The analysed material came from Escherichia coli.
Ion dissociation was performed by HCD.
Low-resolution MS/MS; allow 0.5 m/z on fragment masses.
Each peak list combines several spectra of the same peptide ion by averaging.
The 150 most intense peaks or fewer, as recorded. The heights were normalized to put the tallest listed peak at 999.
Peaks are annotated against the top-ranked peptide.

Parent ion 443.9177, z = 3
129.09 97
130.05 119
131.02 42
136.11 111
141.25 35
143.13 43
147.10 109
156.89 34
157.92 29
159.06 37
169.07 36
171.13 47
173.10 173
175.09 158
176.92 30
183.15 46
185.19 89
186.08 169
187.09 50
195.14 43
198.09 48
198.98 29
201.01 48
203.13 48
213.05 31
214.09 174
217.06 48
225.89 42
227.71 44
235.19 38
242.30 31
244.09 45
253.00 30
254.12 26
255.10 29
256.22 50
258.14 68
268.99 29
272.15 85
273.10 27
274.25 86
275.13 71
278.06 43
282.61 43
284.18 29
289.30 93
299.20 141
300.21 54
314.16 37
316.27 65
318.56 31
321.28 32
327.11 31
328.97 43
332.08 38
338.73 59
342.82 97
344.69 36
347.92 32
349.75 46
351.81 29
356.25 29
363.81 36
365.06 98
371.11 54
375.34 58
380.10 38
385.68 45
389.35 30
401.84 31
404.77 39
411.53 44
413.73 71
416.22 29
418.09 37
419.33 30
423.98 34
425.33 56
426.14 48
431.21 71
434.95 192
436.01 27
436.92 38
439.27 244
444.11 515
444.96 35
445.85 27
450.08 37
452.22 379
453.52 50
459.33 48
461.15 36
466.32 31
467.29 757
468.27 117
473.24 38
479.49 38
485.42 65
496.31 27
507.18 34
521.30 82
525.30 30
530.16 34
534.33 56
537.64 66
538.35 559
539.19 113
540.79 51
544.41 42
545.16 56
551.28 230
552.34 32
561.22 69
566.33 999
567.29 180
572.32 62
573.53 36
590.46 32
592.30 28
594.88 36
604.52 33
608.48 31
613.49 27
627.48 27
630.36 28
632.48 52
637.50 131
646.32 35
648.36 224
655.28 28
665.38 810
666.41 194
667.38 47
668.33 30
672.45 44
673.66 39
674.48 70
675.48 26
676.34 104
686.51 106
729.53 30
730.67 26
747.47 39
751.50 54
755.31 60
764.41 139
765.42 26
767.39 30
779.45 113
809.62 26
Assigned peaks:
566.33,b6
665.38,y5
467.29,b5
452.22,y3
439.27,a5
551.28,y4
648.36,b7-NH3 or y5-NH3
666.41,y5 M+1
567.29,b6 M+1
175.09,y1
299.20,b3
764.41,y6
468.27,b5 M+1
779.45,b8
136.11,imm. Y
129.09,a1
289.30,y2
272.15,y2-NH3
521.30,b10++
552.34,y4 M+1
765.42,y6 M+1
Proposed sequence: RAAPAVVNVYNR
Posterior probability: 0.99
Modifications: none | Chemical formula: C58H96N20O16 | Matched intensity: 41% | Source protein: Serine endoprotease DegS (degS, P0AEE3) | Taxon: Escherichia coli